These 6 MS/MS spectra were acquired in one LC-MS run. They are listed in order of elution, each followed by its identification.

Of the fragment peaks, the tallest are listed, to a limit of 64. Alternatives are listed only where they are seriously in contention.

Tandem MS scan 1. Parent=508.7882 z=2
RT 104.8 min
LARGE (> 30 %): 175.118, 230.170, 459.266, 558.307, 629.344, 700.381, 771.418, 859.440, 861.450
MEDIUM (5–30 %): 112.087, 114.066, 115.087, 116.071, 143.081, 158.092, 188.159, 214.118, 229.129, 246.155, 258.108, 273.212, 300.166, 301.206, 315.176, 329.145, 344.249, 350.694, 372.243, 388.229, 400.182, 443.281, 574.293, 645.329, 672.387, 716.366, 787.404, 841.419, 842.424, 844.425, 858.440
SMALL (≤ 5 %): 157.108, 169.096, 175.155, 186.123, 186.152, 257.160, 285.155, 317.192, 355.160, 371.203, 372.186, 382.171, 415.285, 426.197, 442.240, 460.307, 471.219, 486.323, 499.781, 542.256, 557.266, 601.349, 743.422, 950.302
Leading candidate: [TMT6plex]-AAADAAAAR - confident, 99%
Mods: a TMT 6/10/11-plex tag on the N-terminus
Calculated mass: 1015.5613 Da
Precursor mass error: +0.5 ppm
Matched intensity: 76%
Observed mass: 1015.562 Da
Ions assigned:
mz,ion
459.266,y_5
558.307,b_4
175.118,y_1
700.381,b_6
629.344,b_5
230.170,tag ion
771.418,b_7
158.092,y_1-NH3
301.206,b_1
716.366,y_8
229.129,y_2-NH3
273.212,a_1
372.243,b_2
300.166,y_3-NH3
443.281,b_3
115.087,internal-AA-CO
112.087,imm(R-NH3)
645.329,y_7
143.081,internal-AA
329.145,internal-AADA
672.387,a_6
574.293,y_6
258.108,internal-AAD
388.229,y_4
246.155,y_2
214.118,internal-AAA
344.249,a_2
317.192,y_3
743.422,a_7
285.155,internal-AAAA
601.349,a_5
557.266,y_6-NH3
499.781,precursor-H2O^2
415.285,a_3
157.108,y_1-H2O
371.203,y_4-NH3
442.240,y_5-NH3

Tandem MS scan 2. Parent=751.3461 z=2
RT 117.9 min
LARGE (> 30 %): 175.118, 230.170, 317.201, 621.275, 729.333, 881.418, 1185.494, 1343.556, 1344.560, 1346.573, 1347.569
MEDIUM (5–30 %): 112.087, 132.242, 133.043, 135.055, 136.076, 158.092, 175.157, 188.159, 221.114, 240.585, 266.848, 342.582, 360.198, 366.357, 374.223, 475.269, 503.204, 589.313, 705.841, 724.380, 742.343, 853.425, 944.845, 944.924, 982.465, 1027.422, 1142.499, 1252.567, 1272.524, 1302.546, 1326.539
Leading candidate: [TMT6plex]-SGTGGYETC[Carbamidomethyl]QGR - confident, 99%
Mods: a TMT 6/10/11-plex tag on the N-terminus and carbamidomethylation on C9
Calculated mass: 1500.6830 Da
Precursor mass error: -3.6 ppm
Matched intensity: 54%
Observed mass: 1500.678 Da
Ions assigned:
mz,ion
230.170,tag ion
881.418,b_7
621.275,y_5
175.118,y_1
1185.494,y_11
317.201,b_1
742.343,precursor-H2O^2
158.092,y_1-NH3
589.313,b_5
982.465,b_8
133.043,imm(C(cam))
374.223,b_2
112.087,imm(R-NH3)
1027.422,y_9
853.425,a_7
1142.499,b_9
136.076,imm(Y)
503.204,y_4-NH3
475.269,b_3
360.198,y_3

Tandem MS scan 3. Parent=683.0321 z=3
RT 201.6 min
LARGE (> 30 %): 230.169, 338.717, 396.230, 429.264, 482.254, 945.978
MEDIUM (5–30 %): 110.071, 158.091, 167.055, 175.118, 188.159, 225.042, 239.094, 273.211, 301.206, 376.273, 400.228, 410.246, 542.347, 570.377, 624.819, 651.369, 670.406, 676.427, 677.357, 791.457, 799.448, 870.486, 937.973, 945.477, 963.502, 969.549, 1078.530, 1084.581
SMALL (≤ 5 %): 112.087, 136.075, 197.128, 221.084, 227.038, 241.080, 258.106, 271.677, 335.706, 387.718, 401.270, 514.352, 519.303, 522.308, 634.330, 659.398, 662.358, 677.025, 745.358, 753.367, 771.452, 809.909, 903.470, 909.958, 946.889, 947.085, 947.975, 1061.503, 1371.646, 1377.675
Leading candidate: [TMT6plex]-AQLQEAVDGDDGSK[TMT6plex]R - confident, 99%
Mods: a TMT 6/10/11-plex tag on the N-terminus and a TMT 6/10/11-plex tag on K14
Calculated mass: 2046.0747 Da
Precursor mass error: -0.1 ppm
Matched intensity: 75%
Observed mass: 2046.074 Da
Ions assigned:
mz,ion
338.717,y_4^2
230.169,tag ion
482.254,y_7^2
396.230,y_5^2
429.264,b_2
175.118,y_1
542.347,b_3
1084.581,b_8
799.448,b_5
301.206,b_1
870.486,b_6
676.427,y_4
670.406,b_4
963.502,y_7
273.211,a_1
624.819,y_10^2
969.549,b_7
677.357,precursor-NH3^3
791.457,y_5
158.091,y_1-NH3
1078.530,y_8
1061.503,y_8-NH3
771.452,a_5
1371.646,b_11
514.352,a_3
401.270,a_2
258.106,internal-QE
1377.675,y_11
387.718,y_5-NH3^2
112.087,imm(R-NH3)
753.367,y_12^2
809.909,y_13^2
677.025,precursor-H2O^3
659.398,y_4-NH3

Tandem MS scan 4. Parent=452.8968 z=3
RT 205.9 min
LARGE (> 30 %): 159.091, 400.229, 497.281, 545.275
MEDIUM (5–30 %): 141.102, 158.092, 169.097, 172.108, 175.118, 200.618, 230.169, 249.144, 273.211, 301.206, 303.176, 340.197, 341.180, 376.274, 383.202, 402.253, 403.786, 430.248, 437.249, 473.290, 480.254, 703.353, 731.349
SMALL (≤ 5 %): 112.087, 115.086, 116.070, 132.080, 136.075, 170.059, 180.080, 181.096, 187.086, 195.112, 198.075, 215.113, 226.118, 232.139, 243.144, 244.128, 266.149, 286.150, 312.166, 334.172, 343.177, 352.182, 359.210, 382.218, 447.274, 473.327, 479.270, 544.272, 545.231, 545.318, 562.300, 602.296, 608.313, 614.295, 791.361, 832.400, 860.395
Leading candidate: [TMT6plex]-AEDWEPPAGR - confident, 99%
Mods: a TMT 6/10/11-plex tag on the N-terminus
Calculated mass: 1355.6673 Da
Precursor mass error: +1.0 ppm
Matched intensity: 75%
Observed mass: 1355.669 Da
Ions assigned:
mz,ion
545.275,b_3
497.281,y_5
400.229,y_4
159.091,imm(W)
230.169,tag ion
430.248,b_2
175.118,y_1
249.144,y_5^2
731.349,b_4
301.206,b_1
273.211,a_1
303.176,y_3
169.097,internal-PA
200.618,y_4^2
158.092,y_1-NH3
141.102,internal-PA-CO
383.202,y_4-NH3
402.253,a_2
480.254,y_5-NH3
112.087,imm(R-NH3)
608.313,y_6-H2O
286.150,y_3-NH3
832.400,a_5
226.118,internal-PAG
195.112,internal-PP
232.139,y_2
382.218,y_4-H2O
215.113,y_2-NH3
266.149,internal-PPA
860.395,b_5

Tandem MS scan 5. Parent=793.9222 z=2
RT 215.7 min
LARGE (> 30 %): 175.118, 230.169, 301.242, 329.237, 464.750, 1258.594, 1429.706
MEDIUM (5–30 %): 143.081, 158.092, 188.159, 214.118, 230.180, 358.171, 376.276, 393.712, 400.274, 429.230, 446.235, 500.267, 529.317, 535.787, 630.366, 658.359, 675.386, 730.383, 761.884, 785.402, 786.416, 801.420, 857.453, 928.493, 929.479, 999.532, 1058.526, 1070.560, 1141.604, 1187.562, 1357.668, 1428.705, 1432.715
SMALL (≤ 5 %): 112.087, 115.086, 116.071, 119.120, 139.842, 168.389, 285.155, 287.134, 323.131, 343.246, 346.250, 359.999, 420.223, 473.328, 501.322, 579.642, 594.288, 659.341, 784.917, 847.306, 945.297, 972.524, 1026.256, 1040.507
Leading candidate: [TMT6plex]-VAEEQAAAAAAAER - confident, 99%
Mods: a TMT 6/10/11-plex tag on the N-terminus
Calculated mass: 1585.8263 Da
Precursor mass error: +2.2 ppm
Matched intensity: 68%
Observed mass: 1585.830 Da
Ions assigned:
mz,ion
230.169,tag ion
1258.594,y_13
175.118,y_1
329.237,b_1
301.242,a_1
1058.526,y_11
929.479,y_10
529.317,b_3
857.453,b_6
999.532,b_8
1187.562,y_12
658.359,b_4
400.274,b_2
928.493,b_7
786.416,b_5
801.420,y_9
158.092,y_1-NH3
358.171,y_3-NH3
785.402,precursor-NH3^2
730.383,y_8
1070.560,b_9
446.235,y_4
630.366,a_4
143.081,internal-AA
1141.604,b_10
214.118,internal-AAA
112.087,imm(R-NH3)
659.341,y_7
501.322,a_3
285.155,internal-AAAA
1040.507,y_11-H2O
287.134,y_2-NH3
784.917,precursor-H2O^2
594.288,y_12^2
115.086,internal-AA-CO

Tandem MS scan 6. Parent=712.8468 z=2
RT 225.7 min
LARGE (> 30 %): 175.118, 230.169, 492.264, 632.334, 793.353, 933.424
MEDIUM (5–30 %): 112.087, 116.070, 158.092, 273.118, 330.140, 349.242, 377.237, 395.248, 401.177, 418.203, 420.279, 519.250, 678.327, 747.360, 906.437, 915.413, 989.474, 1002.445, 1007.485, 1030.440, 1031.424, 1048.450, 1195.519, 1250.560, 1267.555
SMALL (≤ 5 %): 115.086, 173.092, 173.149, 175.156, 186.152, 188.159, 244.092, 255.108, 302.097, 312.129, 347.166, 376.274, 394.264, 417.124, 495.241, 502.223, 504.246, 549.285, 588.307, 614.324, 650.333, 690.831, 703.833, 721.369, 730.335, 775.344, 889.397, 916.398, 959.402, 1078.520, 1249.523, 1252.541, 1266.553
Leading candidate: [TMT6plex]-FDGEDLTAGDR - confident, 99%
Mods: a TMT 6/10/11-plex tag on the N-terminus
Calculated mass: 1423.6782 Da
Precursor mass error: +0.6 ppm
Matched intensity: 84%
Observed mass: 1423.679 Da
Ions assigned:
mz,ion
492.264,b_2
933.424,y_9
175.118,y_1
632.334,y_6
230.169,tag ion
793.353,b_5
1048.450,y_10
377.237,b_1
349.242,a_1
158.092,y_1-NH3
747.360,y_7
906.437,b_6
330.140,y_3-NH3
1250.560,b_10
401.177,y_4-NH3
678.327,b_4
1031.424,y_10-NH3
915.413,y_9-H2O
273.118,y_2-NH3
418.203,y_4
1007.485,b_7
989.474,b_7-H2O
1030.440,y_10-H2O
112.087,imm(R-NH3)
519.250,y_5
302.097,internal-DGE
703.833,precursor-H2O^2
549.285,b_3
347.166,y_3
502.223,y_5-NH3
614.324,y_6-H2O
417.124,internal-DGED
916.398,y_9-NH3
650.333,a_4
775.344,b_5-H2O
730.335,y_7-NH3
1078.520,b_8
244.092,internal-AGD
173.092,internal-TA

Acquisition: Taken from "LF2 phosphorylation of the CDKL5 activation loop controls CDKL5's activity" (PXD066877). The sample derives from Chlamydomonas reinhardtii. Experimental condition: method: TMT 6-plex, Q Exactive Plus. The peptides come from proteins digested with trypsin. Fragmentation = HCD.